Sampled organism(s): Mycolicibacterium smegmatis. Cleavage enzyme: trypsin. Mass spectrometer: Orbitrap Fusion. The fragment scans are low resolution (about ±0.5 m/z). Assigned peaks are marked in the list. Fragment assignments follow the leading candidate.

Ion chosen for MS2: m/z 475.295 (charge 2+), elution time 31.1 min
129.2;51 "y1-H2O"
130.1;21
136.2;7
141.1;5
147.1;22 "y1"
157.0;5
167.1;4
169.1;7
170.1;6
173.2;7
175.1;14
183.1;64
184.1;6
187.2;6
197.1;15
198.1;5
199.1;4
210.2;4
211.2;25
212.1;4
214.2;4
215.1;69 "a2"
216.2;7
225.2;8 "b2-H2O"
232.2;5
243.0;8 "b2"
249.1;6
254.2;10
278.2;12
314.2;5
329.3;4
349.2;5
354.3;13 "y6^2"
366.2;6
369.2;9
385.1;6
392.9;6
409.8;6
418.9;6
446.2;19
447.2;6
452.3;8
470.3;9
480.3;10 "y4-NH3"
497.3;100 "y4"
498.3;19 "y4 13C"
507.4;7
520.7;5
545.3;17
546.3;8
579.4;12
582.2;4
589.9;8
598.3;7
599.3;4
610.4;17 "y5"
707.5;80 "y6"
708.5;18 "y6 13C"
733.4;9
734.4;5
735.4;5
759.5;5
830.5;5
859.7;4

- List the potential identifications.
  ELPLPRPK
Confidence: 98%

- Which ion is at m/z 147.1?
  You are looking at y1 at m/z 147.1, which corresponds to the last residue (K), charge 1+.

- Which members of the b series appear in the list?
  b2.